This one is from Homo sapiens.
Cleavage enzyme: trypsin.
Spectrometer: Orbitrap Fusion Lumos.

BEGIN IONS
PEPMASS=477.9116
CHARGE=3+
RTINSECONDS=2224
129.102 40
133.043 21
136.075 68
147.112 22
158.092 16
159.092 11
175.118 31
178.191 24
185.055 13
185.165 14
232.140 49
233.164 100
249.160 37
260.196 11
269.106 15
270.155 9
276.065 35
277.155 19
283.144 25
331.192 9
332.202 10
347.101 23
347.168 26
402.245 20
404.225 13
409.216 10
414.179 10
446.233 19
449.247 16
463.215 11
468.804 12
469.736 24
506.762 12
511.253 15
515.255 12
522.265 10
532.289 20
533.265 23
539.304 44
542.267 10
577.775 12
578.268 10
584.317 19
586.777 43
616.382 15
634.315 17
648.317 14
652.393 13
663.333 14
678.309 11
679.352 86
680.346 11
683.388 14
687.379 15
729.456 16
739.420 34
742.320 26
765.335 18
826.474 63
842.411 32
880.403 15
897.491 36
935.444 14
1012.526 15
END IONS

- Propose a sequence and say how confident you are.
  KPWTAVDTSVDGR
Conf.: secure, 99%

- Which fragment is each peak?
  - y1-NH3, 158.092
- imm. W, 159.092
- y1, 175.118
- y2, 232.140
- y3, 347.168
- y4, 446.233
- y5-H2O, 515.255
- y5, 533.265
- b5, 584.317
- y6, 634.315
- b6, 683.388

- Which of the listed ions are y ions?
  y1, y2, y3, y4, y5 and y6.